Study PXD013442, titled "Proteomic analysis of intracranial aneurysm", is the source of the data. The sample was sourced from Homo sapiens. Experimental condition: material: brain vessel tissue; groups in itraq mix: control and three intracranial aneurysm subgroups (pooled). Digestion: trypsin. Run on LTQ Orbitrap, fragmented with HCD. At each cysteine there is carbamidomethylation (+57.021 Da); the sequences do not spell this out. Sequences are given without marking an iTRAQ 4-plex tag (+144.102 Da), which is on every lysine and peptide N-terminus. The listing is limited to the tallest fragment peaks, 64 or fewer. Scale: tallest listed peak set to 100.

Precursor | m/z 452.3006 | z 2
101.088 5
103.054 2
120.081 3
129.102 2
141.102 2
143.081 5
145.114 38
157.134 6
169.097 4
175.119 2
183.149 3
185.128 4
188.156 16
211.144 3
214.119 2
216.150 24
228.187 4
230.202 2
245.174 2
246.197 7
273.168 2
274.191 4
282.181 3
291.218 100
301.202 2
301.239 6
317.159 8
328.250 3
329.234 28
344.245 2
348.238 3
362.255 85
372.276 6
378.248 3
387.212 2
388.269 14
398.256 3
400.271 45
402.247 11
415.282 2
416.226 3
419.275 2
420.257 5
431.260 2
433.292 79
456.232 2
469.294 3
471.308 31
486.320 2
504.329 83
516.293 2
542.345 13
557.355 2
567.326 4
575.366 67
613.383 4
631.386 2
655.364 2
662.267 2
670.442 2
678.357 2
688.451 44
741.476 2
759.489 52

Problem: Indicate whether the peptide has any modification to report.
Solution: No, there is none to report.

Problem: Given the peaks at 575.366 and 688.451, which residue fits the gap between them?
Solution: Between the peaks lies a gap of 113.085, matching leucine or isoleucine (L/I), for which the residue mass is 113.084.

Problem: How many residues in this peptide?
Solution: Residue count: 7.

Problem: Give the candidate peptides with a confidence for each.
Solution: ALAAAAK
Confidence in the match: confident

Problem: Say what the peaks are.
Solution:
internal AA: 143.081
internal LA-CO: 157.134
internal LA: 185.128
a1: 188.156
internal AAA: 214.119
b1: 216.150
y1-NH3: 274.191
y1: 291.218
a2: 301.239
b2: 329.234
y2-H2O: 344.245
y2: 362.255
a3: 372.276
b3: 400.271
y3-H2O: 415.282
y3: 433.292
b4: 471.308
y4-H2O: 486.320
y4: 504.329
b5: 542.345
y5: 575.366
b6: 613.383
y6: 688.451

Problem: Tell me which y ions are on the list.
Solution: y1, y2, y3, y4, y5 and y6.

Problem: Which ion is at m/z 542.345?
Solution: m/z 542.345: b5, the first 5 residues (ALAAA), charge 1+.